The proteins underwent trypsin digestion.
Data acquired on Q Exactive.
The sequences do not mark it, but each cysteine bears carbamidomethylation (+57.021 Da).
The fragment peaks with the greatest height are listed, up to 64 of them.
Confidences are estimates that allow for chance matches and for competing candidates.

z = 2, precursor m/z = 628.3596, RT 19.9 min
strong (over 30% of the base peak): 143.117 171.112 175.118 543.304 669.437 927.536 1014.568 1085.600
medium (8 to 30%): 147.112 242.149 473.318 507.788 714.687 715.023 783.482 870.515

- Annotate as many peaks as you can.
  a2 at 143.117, b2 at 171.112, y1 at 175.118, b3 at 242.149, y4 at 473.318, y10++ at 507.788, y11++ at 543.304, y6 at 669.437, y7 at 783.482, y8 at 870.515, y9 at 927.536, y10 at 1014.568, y11 at 1085.600

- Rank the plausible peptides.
  AVASGSNPVGLKR
Estimated probability: 0.99
Other contenders: none found

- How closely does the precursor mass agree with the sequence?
  The calculated m/z comes out at 628.3595, for an error of +0.2 ppm.

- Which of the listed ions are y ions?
  y1, y4, y6, y7, y8, y9, y10 and y11.